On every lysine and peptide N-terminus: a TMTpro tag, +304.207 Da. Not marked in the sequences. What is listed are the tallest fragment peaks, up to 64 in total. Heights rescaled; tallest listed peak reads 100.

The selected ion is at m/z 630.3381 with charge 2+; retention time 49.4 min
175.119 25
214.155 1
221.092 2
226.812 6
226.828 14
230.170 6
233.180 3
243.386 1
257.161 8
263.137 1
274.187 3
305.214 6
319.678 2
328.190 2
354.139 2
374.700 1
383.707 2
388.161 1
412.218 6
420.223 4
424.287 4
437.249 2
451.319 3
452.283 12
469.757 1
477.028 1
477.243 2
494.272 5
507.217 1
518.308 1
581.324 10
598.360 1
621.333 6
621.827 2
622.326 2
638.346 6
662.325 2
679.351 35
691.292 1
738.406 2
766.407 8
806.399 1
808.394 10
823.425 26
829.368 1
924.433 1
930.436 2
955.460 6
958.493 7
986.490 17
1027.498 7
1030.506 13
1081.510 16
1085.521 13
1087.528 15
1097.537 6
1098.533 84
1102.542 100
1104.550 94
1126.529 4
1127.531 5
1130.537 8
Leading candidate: FEGQGYVR (confidence 99%)
PTMs: only the fixed ones
Elemental formula: C51[13C]7H87N13[15N]2O16
Monoisotopic mass: 1258.6631 Da
Explained intensity: 32%
Backbone bonds with an ion: 7 of 7
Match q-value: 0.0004
Order not fixed by the main ion series: none
Labelled peaks: 175.119 y1, 274.187 y2, 437.249 y3, 494.272 y4, 622.326 y5, 679.351 y6, 808.394 y7, 452.283 b1, 581.324 b2, 638.346 b3, 766.407 b4, 823.425 b5, 986.490 b6, 257.161 y2-NH3, 420.223 y3-NH3, 477.243 y4-NH3, 662.325 y6-NH3, 806.399 b5-NH3, 424.287 a1, 738.406 a4, 958.493 a6, 621.333 precursor-H2O++, 621.827 precursor-NH3++, 305.214 whole tag

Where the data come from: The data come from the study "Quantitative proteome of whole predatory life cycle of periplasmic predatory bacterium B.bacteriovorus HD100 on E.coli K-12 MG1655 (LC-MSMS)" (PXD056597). Sample from Bdellovibrio bacteriovorus HD100. Recorded for this sample: strain: HD100 and K-12 MG1655; material: cell pellet; genotype: wild type; medium: Ca/HEPES buffer. Peptides were produced with trypsin as the protease. Instrument = Orbitrap Fusion Lumos.